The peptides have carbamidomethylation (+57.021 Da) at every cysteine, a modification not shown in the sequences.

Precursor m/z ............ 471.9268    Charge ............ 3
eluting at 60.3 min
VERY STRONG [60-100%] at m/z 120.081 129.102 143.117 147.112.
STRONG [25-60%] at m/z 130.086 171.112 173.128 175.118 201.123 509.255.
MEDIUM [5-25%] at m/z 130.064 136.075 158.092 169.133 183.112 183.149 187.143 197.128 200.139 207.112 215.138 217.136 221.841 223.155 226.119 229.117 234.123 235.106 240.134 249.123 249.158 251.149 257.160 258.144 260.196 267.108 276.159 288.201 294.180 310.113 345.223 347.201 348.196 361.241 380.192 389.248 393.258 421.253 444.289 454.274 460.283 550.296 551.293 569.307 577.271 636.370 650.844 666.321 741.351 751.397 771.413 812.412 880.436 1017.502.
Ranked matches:
- IGILHEN[Deamidated]FQTLK (confidence 0.99)
Mods: deamidation on N7; Elemental formula: C65H104N16O19; Theoretical neutral mass: 1412.7664 Da; Precursor mass error: -5.5 ppm; Bonds covered: 9 of 11; Protein match: Cytoplasmic dynein 1 light intermediate chain 1 (Dync1li1, Q8R1Q8); Organism: Mus musculus; Neutral mass: 1412.759 Da
Peak assignments: 120.08 is imm. F, 129.10 is y1-H2O, 130.09 is y1-NH3, 143.12 is a2, 147.11 is y1, 171.11 is b2, 187.14 is int(TL-CO), 197.13 is int(TL-H2O), 215.14 is int(TL), 223.16 is int(LH-CO), 251.15 is int(LH), 260.20 is y2, 267.11 is int(HE), 361.24 is y3, 380.19 is int(LHE), 421.25 is int(GILH), 509.26 is y8^2, 636.37 is y5, 650.84 is y11^2, 751.40 is y6, 880.44 is y7, 1017.50 is y8

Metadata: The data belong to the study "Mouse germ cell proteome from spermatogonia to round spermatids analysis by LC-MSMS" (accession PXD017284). The biological material was derived from Mus musculus. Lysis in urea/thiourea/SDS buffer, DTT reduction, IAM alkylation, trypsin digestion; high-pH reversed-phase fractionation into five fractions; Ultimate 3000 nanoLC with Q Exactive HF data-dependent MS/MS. Sample conditions: material: male germ cells; fraction: fraction 3. Peptides were produced with trypsin as the protease. Fragment spectra were generated by HCD and measured on Q Exactive HF.